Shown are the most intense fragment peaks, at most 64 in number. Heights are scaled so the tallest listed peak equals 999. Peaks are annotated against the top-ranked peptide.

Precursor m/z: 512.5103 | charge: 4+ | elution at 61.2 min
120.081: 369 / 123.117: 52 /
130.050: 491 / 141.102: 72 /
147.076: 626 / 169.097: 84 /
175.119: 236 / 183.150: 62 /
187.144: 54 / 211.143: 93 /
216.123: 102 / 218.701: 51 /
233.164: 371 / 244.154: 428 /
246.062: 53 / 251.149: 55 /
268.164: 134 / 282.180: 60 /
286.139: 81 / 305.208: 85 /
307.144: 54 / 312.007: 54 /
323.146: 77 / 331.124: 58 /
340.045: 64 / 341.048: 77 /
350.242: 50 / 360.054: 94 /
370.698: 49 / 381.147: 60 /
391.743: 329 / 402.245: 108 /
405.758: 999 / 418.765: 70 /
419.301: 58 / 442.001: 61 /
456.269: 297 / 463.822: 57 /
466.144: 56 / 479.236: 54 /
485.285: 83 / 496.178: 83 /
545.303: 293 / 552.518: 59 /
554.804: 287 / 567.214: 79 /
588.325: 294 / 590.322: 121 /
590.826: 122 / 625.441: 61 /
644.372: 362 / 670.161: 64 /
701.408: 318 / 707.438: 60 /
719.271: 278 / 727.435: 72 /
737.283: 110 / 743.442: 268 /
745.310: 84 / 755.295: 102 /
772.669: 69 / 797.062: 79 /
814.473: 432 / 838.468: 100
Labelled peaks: y1 (175.119) | y3 (402.245) | y4 (588.325) | y5 (701.408) | y6 (838.468) | y9++ (554.804) | y10++ (590.322) | b5 (496.178) | b6 (567.214) | b8 (755.295) | b8-H2O (737.283) | y10++ 13C (590.826)
First choice: DGDHAASTIAAAQHLWINR (confident, 99%)
PTMs: none | Monoisotopic mass: 2046.0031 Da | Error: +4.4 ppm | Intensity explained: 19% | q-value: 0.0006 | Taxon: Candidatus Thiodictyon | Measured neutral mass: 2046.012 Da

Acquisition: Origin (species): Candidatus Thiodictyon syntrophicum str. Cad16. The sample: strain: Cad16T; genome: GCA_002813775.1; material: cells from in situ dialysis bag culture; medium: autotrophic Pfennig's medium II; setting: Lake Cadagno chemocline, in situ. enzyme=trypsin. Acquired on Q Exactive with HCD.